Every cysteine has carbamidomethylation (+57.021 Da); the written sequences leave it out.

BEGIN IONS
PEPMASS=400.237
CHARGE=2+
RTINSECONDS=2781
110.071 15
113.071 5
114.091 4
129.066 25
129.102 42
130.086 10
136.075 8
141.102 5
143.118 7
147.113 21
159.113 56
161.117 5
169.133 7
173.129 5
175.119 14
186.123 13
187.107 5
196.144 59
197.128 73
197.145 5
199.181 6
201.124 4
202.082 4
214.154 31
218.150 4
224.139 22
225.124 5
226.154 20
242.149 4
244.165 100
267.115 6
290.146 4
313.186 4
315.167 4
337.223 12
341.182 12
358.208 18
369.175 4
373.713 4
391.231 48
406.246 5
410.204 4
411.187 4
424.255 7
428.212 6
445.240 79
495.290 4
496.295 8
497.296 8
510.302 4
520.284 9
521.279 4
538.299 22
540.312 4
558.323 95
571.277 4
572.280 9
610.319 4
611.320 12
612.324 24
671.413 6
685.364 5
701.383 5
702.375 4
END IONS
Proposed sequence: QILSNPK 50% or QLLSNPK 50%
Observed mass: 798.459 Da
Ions assigned for the leading candidate: 147.11 (y1), 244.17 (y2), 358.21 (y3), 445.24 (y4), 558.32 (y5), 671.41 (y6), 242.15 (b2), 129.10 (y1-H2O), 130.09 (y1-NH3), 226.15 (y2-H2O), 341.18 (y3-NH3), 428.21 (y4-NH3), 540.31 (y5-H2O), 224.14 (b2-H2O), 225.12 (b2-NH3), 337.22 (b3-H2O), 424.26 (b4-H2O), 538.30 (b5-H2O), 214.15 (a2), 391.23 (prec-H2O(2+)), 173.13 (int. LS-CO), 201.12 (int. LS), 202.08 (int. SN), 315.17 (int. LSN)

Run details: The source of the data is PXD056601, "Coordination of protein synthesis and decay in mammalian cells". Taxon: Mus musculus. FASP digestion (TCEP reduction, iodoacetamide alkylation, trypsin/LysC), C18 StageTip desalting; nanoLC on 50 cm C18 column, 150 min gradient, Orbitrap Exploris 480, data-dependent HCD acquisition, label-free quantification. The digest was prepared with trypsin. Acquired on Orbitrap Exploris 480 with HCD.